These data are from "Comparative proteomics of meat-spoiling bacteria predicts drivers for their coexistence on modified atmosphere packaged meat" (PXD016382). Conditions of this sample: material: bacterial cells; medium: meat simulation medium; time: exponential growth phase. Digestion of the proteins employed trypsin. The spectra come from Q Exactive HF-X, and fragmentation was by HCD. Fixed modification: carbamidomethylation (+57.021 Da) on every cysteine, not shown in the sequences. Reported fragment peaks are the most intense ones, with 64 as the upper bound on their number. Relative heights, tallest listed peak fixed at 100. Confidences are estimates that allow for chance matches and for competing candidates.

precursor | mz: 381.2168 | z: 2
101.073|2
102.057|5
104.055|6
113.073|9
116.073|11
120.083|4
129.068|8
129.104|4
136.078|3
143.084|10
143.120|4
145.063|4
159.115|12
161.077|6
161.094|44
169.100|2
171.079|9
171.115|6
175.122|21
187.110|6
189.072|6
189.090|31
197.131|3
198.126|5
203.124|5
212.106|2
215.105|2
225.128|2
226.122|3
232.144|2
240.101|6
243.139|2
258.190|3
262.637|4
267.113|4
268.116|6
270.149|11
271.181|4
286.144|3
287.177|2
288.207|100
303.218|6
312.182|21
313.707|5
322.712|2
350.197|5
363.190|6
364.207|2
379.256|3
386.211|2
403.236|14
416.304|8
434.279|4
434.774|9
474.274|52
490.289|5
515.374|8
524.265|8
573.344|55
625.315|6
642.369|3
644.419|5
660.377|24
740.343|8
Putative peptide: TSVADLR
Certainty: very strong
PTMs: none
Formula: C31H56N10O12
Mass error: +14.6 ppm
Precursor neutral mass: 760.419 Da
Annotated peaks:
101.073|2 [unassigned]
102.057|5 [unassigned]
104.055|6 [unassigned]
113.073|9 [unassigned]
116.073|11 [unassigned]
120.083|4 [unassigned]
129.068|8 [unassigned]
129.104|4 [unassigned]
136.078|3 [unassigned]
143.084|10 [unassigned]
143.120|4 [internal VA-CO]
145.063|4 [unassigned]
159.115|12 [internal SV-CO]
161.077|6 [unassigned]
161.094|44 [a2]
169.100|2 [internal SV-H2O]
171.079|9 [b2-H2O]
171.115|6 [internal VA]
175.122|21 [y1]
187.110|6 [internal SV]
189.072|6 [unassigned]
189.090|31 [b2]
197.131|3 [unassigned]
198.126|5 [unassigned]
203.124|5 [unassigned]
212.106|2 [unassigned]
215.105|2 [unassigned]
225.128|2 [unassigned]
226.122|3 [unassigned]
232.144|2 [unassigned]
240.101|6 [unassigned]
243.139|2 [unassigned]
258.190|3 [unassigned]
262.637|4 [unassigned]
267.113|4 [unassigned]
268.116|6 [unassigned]
270.149|11 [b3-H2O]
271.181|4 [y2-NH3]
286.144|3 [internal VAD]
287.177|2 [y5 2+]
288.207|100 [y2]
303.218|6 [unassigned]
312.182|21 [unassigned]
313.707|5 [unassigned]
322.712|2 [unassigned]
350.197|5 [unassigned]
363.190|6 [unassigned]
364.207|2 [unassigned]
379.256|3 [unassigned]
386.211|2 [y3-NH3]
403.236|14 [y3]
416.304|8 [unassigned]
434.279|4 [unassigned]
434.774|9 [unassigned]
474.274|52 [y4]
490.289|5 [unassigned]
515.374|8 [unassigned]
524.265|8 [unassigned]
573.344|55 [y5]
625.315|6 [unassigned]
642.369|3 [y6-H2O]
644.419|5 [unassigned]
660.377|24 [y6]
740.343|8 [unassigned]